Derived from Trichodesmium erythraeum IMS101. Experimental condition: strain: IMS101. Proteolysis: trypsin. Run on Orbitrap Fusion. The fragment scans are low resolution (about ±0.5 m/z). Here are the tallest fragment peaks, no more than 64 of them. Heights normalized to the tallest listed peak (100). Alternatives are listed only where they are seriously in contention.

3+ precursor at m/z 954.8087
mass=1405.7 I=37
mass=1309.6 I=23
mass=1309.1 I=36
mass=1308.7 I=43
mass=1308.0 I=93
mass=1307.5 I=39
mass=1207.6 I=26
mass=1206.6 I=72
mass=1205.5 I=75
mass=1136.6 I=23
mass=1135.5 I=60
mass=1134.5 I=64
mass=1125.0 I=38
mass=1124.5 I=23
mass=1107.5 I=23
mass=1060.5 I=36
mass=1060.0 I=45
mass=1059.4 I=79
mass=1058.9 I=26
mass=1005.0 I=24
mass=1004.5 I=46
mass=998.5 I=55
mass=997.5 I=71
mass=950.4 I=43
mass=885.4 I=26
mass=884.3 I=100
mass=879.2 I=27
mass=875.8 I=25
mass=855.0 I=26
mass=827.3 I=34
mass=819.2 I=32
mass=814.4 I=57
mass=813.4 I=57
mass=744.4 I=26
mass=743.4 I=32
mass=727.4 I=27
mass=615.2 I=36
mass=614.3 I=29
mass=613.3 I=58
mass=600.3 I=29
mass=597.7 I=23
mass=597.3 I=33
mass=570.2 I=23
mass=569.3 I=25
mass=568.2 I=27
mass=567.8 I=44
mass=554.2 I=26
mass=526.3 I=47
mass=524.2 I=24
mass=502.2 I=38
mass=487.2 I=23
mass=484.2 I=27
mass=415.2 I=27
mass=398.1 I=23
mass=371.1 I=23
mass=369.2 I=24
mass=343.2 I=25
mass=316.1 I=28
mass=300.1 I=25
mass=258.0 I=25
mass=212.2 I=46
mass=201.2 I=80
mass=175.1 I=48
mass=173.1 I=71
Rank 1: SLVDSLLQEEDIDTVAHLAAESHVDR
Confidence: very strong
Elemental formula: C121H196N34O46
Calculated monoisotopic mass: 2861.4043 Da
Backbone bonds with an ion: 14 of 25
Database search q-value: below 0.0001
From protein: dTDP-glucose 4,6-dehydratase (Tery_0957, Q117H8)
Taxon: Trichodesmium erythraeum
Neutral mass: 2861.404 Da
Interpreted peaks:
884.3 y8
201.2 b2
1205.5 y11
997.5 y9
173.1 a2
1134.5 y10
613.3 y5
813.4 y7
998.5 y9 isotope
175.1 y1
526.3 y4
567.8 y10(2+)
1125.0 y20(2+)
502.2 b5
1405.7 y13
615.2 b6
597.3 b6-H2O
614.3 y5 isotope
484.2 b5-H2O
415.2 b4
885.4 y8 isotope
300.1 b3